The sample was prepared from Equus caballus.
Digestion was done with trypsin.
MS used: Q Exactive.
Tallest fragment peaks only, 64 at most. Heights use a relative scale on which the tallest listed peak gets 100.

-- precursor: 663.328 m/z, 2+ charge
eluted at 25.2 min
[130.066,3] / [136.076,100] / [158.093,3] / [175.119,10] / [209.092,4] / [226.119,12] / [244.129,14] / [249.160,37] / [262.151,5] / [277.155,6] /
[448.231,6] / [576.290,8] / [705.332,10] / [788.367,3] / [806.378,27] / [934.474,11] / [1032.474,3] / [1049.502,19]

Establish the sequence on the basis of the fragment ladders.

The precursor sits at m/z 663.328 with charge 2+, so the neutral mass is 1324.641 Da.

y ladder (C-terminus first), start = water + proton (19.018):
y1 175.119: +156.101 = R
y2 262.151: +87.032 = S
y3 448.231: +186.080 = W
y4 576.290: +128.059 = Q
y5 705.332: +129.042 = E
y6 806.378: +101.046 = T
y7 934.474: +128.096 = K
y8 1049.502: +115.028 = D
What is left from the last y ion to MH+: 276.15 = tentatively L/I + Y, order unknown

From these steps alone: [276.15 Da]DKTEQWSR.

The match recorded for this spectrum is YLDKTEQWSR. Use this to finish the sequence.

- YL: calculated 276.147, observed 276.15
The peptide's calculated mass is 1324.641 Da.

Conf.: 0.99
What each peak is: 136.076 (imm(Y)), 249.160 (a2+), 806.378 (y6+), 1049.502 (y8+), 244.129 (internal DK), 934.474 (y7+), 705.332 (y5+), 175.119 (y1+), 576.290 (y4+), 277.155 (b2+), 448.231 (y3+), 262.151 (y2+), 158.093 (y1-NH3+), 1032.474 (y8-NH3+), 788.367 (y6-H2O+)